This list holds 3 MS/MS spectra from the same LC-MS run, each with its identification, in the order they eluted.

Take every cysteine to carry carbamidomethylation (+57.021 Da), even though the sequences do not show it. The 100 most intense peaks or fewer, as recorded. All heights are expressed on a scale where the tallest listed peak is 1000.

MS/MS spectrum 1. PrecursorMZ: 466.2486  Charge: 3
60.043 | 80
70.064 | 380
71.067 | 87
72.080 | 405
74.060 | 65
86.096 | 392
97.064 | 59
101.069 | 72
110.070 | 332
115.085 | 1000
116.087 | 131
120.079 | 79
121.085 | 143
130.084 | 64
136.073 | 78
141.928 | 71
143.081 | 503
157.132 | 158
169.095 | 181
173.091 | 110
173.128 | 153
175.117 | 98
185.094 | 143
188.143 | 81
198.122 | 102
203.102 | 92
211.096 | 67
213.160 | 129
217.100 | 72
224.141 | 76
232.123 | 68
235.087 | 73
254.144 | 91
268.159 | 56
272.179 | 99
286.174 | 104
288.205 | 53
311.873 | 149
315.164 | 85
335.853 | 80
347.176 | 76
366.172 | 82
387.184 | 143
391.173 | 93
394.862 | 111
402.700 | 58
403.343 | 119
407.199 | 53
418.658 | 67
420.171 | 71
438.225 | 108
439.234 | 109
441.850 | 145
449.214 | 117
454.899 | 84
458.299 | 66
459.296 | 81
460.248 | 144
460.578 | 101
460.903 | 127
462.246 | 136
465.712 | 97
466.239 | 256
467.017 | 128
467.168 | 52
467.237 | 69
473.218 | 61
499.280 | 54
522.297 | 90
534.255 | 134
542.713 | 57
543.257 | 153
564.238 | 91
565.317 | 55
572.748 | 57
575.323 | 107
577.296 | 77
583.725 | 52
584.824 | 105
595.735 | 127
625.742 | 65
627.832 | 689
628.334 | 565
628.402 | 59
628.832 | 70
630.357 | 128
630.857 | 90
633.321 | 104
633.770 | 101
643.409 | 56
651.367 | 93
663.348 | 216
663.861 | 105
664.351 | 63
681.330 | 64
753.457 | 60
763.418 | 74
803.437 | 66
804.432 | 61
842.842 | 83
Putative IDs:
1. AASLNHLDIWTR (firm)
Bonds covered: 6 of 11; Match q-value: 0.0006; From protein: Alcohol dehydrogenase (yfmJ1, I3R7Y3)
Assignments: 175.117 (y1), 462.246 (y3), 575.323 (y4), 803.437 (y6), 627.832 (y10^2), 663.348 (y11^2), 143.081 (b2), 439.234 (b5-H2O), 402.700 (b8-H2O^2), 115.085 (a2), 460.248 (precursor-H2O^3), 315.164 (int. SLN), 366.172 (int. HLD), 74.060 (immonium T), 86.096 (immonium L/I), 110.070 (immonium H), 116.087 (a2 iso1), 628.334 (y10^2 iso1), 628.832 (y10^2 iso2)

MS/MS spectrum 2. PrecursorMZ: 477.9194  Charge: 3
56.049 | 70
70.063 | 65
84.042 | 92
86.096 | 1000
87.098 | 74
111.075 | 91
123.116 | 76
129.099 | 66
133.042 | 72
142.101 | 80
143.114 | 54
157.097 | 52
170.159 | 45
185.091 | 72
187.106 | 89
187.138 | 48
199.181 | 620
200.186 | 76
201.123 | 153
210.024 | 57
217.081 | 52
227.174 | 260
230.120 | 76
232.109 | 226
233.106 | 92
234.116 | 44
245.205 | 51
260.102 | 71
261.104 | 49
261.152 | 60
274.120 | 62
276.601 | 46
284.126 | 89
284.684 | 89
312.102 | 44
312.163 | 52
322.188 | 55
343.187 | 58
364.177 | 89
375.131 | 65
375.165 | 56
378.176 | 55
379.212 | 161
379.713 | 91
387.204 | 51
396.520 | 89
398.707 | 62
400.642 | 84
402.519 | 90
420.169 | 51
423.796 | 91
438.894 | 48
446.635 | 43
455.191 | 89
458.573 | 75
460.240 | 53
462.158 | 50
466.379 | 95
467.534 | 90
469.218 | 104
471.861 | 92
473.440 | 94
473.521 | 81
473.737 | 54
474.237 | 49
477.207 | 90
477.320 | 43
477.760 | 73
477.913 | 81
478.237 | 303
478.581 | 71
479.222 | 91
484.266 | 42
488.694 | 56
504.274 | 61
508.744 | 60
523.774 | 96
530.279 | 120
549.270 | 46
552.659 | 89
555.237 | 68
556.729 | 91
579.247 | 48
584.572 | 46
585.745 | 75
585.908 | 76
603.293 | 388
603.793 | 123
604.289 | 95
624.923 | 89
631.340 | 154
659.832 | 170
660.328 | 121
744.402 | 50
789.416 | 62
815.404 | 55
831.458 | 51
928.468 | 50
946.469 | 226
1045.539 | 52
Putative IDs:
1. LLCVDSLTAHFR (firm)
Bonds covered: 9 of 11; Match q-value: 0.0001; From protein: DNA repair and recombination protein RadA (recA, I3R0U8)
Assignments: 322.188 (y2), 530.279 (y4), 631.340 (y5), 744.402 (y6), 831.458 (y7), 946.469 (y8), 473.737 (y8^2), 1045.539 (y9), 603.293 (y10^2), 659.832 (y11^2), 227.174 (b2), 387.204 (b3), 928.468 (y8-H2O), 199.181 (a2), 375.131 (int. CVD), 86.096 (immonium L/I), 133.042 (immonium C(cam)), 87.098 (immonium L/I iso1), 200.186 (a2 iso1), 474.237 (y8^2 iso1), 603.793 (y10^2 iso1), 660.328 (y11^2 iso1)

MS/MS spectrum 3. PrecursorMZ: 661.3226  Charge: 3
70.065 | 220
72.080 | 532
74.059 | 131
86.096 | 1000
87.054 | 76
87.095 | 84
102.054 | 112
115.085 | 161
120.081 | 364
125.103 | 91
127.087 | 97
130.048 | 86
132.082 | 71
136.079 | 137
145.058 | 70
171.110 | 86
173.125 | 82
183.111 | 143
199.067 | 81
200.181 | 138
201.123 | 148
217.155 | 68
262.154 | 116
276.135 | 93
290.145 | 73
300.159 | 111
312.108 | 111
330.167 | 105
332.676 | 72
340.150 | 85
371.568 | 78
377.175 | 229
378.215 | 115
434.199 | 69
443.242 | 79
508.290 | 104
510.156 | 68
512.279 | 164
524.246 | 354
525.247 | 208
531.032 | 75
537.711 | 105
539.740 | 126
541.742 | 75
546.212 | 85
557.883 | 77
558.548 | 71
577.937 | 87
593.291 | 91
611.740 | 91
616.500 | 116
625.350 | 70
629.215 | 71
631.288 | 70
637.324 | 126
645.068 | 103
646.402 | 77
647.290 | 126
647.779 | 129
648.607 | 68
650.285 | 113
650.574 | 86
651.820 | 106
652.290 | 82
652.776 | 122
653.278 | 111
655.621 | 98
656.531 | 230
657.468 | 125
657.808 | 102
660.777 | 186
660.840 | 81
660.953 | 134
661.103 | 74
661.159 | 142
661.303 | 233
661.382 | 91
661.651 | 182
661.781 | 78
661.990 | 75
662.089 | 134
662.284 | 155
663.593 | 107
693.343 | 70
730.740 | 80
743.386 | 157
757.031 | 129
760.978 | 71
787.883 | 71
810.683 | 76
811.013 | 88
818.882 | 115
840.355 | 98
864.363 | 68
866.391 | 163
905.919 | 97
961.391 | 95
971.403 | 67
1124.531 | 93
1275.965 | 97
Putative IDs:
1. LSELSINETENDLFSDR (firm)
Bonds covered: 8 of 16; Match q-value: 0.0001; From protein: Gas vesicle protein F (gvpF, Q02231)
Assignments: 290.145 (y2), 377.175 (y3), 524.246 (y4), 637.324 (y5), 866.391 (y7), 201.123 (b2), 330.167 (b3), 443.242 (b4), 539.740 (y9-H2O^2), 183.111 (b2-H2O), 512.279 (b5-H2O), 625.350 (b6-H2O), 173.125 (a2), 74.059 (immonium T), 86.096 (immonium L/I), 87.054 (immonium N), 102.054 (immonium E), 120.081 (immonium F), 525.247 (y4 iso1)

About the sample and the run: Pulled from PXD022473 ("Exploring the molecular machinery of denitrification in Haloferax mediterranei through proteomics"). Sample species: Haloferax mediterranei ATCC 33500. The digestion used trypsin. Fragmentation by CID.